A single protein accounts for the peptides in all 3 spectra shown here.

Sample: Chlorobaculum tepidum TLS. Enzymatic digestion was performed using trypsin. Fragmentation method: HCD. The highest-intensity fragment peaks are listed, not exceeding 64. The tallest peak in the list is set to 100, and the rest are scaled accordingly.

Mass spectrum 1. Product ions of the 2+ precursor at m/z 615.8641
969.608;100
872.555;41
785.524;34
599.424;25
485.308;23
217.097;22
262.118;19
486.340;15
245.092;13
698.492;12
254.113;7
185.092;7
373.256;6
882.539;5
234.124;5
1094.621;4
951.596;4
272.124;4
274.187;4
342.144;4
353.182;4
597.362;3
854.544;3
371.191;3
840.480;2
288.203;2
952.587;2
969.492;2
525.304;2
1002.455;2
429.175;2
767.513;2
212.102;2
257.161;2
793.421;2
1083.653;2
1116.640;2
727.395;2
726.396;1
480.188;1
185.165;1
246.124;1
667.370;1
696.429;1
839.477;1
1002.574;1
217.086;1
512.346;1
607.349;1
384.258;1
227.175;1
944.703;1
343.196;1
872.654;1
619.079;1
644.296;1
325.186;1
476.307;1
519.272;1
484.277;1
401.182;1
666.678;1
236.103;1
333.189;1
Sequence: FNPSSVLLVVR
Match confidence: 99%
Alternative assignments: none close
Assignments:
969.608;100 [y9]
872.555;41 [y8]
785.524;34 [y7]
599.424;25 [y5]
485.308;23 [y9 2+]
217.097;22 [n/a]
262.118;19 [b2]
486.340;15 [y4]
245.092;13 [b2-NH3]
698.492;12 [y6]
254.113;7 [int(PSS-H2O)]
185.092;7 [int(PS)]
373.256;6 [y3]
882.539;5 [n/a]
234.124;5 [a2]
1094.621;4 [n/a]
951.596;4 [y9-H2O]
272.124;4 [int(PSS)]
274.187;4 [y2]
342.144;4 [b3-NH3]
353.182;4 [n/a]
597.362;3 [int(PSSVLL)]
854.544;3 [y8-H2O]
371.191;3 [int(PSSV)]
840.480;2 [n/a]
288.203;2 [n/a]
952.587;2 [y9-NH3]
969.492;2 [n/a]
525.304;2 [n/a]
1002.455;2 [n/a]
429.175;2 [b4-NH3]
767.513;2 [y7-H2O]
212.102;2 [int(NP)]
257.161;2 [y2-NH3]
793.421;2 [n/a]
1083.653;2 [y10]
1116.640;2 [n/a]
727.395;2 [n/a]
726.396;1 [n/a]
480.188;1 [n/a]
185.165;1 [n/a]
246.124;1 [n/a]
667.370;1 [n/a]
696.429;1 [n/a]
839.477;1 [n/a]
1002.574;1 [n/a]
217.086;1 [n/a]
512.346;1 [n/a]
607.349;1 [parent-NH3 2+]
384.258;1 [y7-H2O 2+]
227.175;1 [int(LL)]
944.703;1 [n/a]
343.196;1 [n/a]
872.654;1 [n/a]
619.079;1 [n/a]
644.296;1 [n/a]
325.186;1 [n/a]
476.307;1 [y9-H2O 2+]
519.272;1 [n/a]
484.277;1 [int(PSSVL)]
401.182;1 [n/a]
666.678;1 [n/a]
236.103;1 [n/a]
333.189;1 [n/a]

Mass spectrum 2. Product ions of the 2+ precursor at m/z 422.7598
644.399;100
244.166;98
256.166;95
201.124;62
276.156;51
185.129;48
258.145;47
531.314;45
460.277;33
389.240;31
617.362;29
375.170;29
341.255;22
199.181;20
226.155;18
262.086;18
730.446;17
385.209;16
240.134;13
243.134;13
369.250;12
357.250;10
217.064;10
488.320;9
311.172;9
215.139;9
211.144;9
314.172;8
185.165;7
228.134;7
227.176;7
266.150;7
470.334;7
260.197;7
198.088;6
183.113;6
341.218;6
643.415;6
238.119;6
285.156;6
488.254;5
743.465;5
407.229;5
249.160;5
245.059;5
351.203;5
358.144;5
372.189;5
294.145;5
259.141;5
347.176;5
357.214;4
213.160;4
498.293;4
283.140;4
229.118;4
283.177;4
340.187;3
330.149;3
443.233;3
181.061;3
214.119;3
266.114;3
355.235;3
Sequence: TVLAAIEK
Match confidence: 99%
Alternative assignments: none close
Assignments:
644.399;100 [y6]
244.166;98 [n/a]
256.166;95 [int(LAA)]
201.124;62 [b2]
276.156;51 [y2]
185.129;48 [n/a]
258.145;47 [y2-H2O]
531.314;45 [y5]
460.277;33 [y4]
389.240;31 [y3]
617.362;29 [n/a]
375.170;29 [n/a]
341.255;22 [n/a]
199.181;20 [n/a]
226.155;18 [n/a]
262.086;18 [n/a]
730.446;17 [n/a]
385.209;16 [int(AAIE)]
240.134;13 [n/a]
243.134;13 [n/a]
369.250;12 [int(LAAI)]
357.250;10 [n/a]
217.064;10 [n/a]
488.320;9 [n/a]
311.172;9 [n/a]
215.139;9 [n/a]
211.144;9 [n/a]
314.172;8 [int(AIE)]
185.165;7 [n/a]
228.134;7 [n/a]
227.176;7 [n/a]
266.150;7 [n/a]
470.334;7 [n/a]
260.197;7 [n/a]
198.088;6 [n/a]
183.113;6 [b2-H2O]
341.218;6 [n/a]
643.415;6 [n/a]
238.119;6 [n/a]
285.156;6 [n/a]
488.254;5 [n/a]
743.465;5 [y7]
407.229;5 [n/a]
249.160;5 [n/a]
245.059;5 [n/a]
351.203;5 [n/a]
358.144;5 [n/a]
372.189;5 [n/a]
294.145;5 [n/a]
259.141;5 [n/a]
347.176;5 [n/a]
357.214;4 [n/a]
213.160;4 [n/a]
498.293;4 [n/a]
283.140;4 [n/a]
229.118;4 [n/a]
283.177;4 [n/a]
340.187;3 [n/a]
330.149;3 [n/a]
443.233;3 [n/a]
181.061;3 [n/a]
214.119;3 [n/a]
266.114;3 [n/a]
355.235;3 [int(VLAA)]

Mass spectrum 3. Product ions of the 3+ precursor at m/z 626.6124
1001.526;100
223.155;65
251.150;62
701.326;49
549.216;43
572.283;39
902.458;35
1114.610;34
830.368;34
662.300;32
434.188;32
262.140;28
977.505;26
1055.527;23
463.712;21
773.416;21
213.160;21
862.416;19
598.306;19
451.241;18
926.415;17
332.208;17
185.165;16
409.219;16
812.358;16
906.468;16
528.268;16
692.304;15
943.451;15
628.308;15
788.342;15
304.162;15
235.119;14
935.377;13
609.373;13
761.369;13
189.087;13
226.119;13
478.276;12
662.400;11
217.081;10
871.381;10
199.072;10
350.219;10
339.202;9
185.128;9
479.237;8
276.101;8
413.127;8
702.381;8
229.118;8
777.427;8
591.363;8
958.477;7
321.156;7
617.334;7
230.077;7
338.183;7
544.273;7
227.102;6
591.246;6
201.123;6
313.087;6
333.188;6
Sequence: DTQKAEDM[Oxidation]LEEYAYR
Match confidence: 99%
Alternative assignments: none close
Assignments:
1001.526;100 [n/a]
223.155;65 [n/a]
251.150;62 [n/a]
701.326;49 [y5]
549.216;43 [n/a]
572.283;39 [y4]
902.458;35 [n/a]
1114.610;34 [n/a]
830.368;34 [y6]
662.300;32 [n/a]
434.188;32 [n/a]
262.140;28 [n/a]
977.505;26 [n/a]
1055.527;23 [n/a]
463.712;21 [y7-NH3 2+]
773.416;21 [n/a]
213.160;21 [n/a]
862.416;19 [n/a]
598.306;19 [n/a]
451.241;18 [n/a]
926.415;17 [n/a]
332.208;17 [n/a]
185.165;16 [n/a]
409.219;16 [y3]
812.358;16 [y6-H2O]
906.468;16 [n/a]
528.268;16 [n/a]
692.304;15 [n/a]
943.451;15 [y7]
628.308;15 [n/a]
788.342;15 [b7]
304.162;15 [n/a]
235.119;14 [n/a]
935.377;13 [b8]
609.373;13 [n/a]
761.369;13 [n/a]
189.087;13 [a2]
226.119;13 [n/a]
478.276;12 [n/a]
662.400;11 [n/a]
217.081;10 [b2]
871.381;10 [b8-CH4SO]
199.072;10 [b2-H2O]
350.219;10 [n/a]
339.202;9 [n/a]
185.128;9 [n/a]
479.237;8 [n/a]
276.101;8 [n/a]
413.127;8 [n/a]
702.381;8 [n/a]
229.118;8 [n/a]
777.427;8 [n/a]
591.363;8 [n/a]
958.477;7 [n/a]
321.156;7 [y2-NH3]
617.334;7 [n/a]
230.077;7 [n/a]
338.183;7 [y2]
544.273;7 [b5]
227.102;6 [n/a]
591.246;6 [n/a]
201.123;6 [n/a]
313.087;6 [n/a]
333.188;6 [n/a]
Likely also present: M[Oxidation]QAEDAIFVGR [z=2] - b2 276.101, y4 478.276, y5 591.363, y6 662.400, y7 777.427, y8 906.468, y9 977.505

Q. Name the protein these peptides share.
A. Shikimate dehydrogenase (NADP(+)) (aroE, Q8KBH8).

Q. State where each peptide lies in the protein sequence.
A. FNPSSVLLVVR (148-158), DTQKAEDMLEEYAYR (159-173), TVLAAIEK (285-292).

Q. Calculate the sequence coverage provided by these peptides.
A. 34 of 295 residues covered (12%).